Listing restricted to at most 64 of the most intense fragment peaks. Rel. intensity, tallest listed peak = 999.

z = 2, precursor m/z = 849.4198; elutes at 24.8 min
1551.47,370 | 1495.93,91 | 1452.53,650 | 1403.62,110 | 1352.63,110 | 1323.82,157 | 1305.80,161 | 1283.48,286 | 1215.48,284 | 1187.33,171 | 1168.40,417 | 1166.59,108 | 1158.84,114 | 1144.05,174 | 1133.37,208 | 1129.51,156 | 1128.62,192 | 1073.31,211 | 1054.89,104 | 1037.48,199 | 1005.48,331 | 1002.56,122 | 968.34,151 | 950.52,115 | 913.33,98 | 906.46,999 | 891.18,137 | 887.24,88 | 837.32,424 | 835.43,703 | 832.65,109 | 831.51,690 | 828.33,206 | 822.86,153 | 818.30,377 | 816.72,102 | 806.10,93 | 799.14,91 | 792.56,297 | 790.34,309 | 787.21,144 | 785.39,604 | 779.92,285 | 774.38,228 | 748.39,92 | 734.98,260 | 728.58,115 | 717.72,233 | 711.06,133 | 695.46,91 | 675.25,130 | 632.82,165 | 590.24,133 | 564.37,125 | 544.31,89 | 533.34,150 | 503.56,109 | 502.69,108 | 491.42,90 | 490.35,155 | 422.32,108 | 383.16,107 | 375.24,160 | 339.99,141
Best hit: EVVSDYVASSQSAEVK (prob. 99%)
Mods: none; Chemical formula: C72H116N18O29; Theoretical neutral mass: 1696.8156 Da; Precursor error: +5.6 ppm; Share of listed intensity explained: 43%; Backbone bonds with an ion: 12 of 15; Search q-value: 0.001; Protein match: 3-hydroxy-3-methylglutaryl coenzyme A reductase (Tb06.26G9.610, Q587C0); Residues: 56-71; Precursor neutral mass: 1696.825 Da; Order not fixed by the main ion series: V2-S4, S12-A13
Peak assignments: y9 at 906.46, y8 at 835.43, b14 at 1452.53, y15(2+) at 785.39, y11 at 1168.40, b15 at 1551.47, y10 at 1005.48, b7 at 792.56, y12 at 1283.48, b7-18 at 774.38, b10 at 1037.48, y3 at 375.24, y5 at 533.34, b6-18 at 675.25, b9 at 950.52, y13-18 at 1352.63, y10(2+) at 503.56, y7 at 748.39

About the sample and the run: The sample material stems from Trypanosoma brucei. Conditions of this sample: material: cell lysate; treatment: affinity pull-down with TbUMSBP2 bait; extract: high-salt eluate, SDS-PAGE gel band, tryptic digest. For digestion, trypsin was used. Acquired on LTQ Orbitrap with CID. Fragment masses are of low resolution, good to about 0.5 m/z.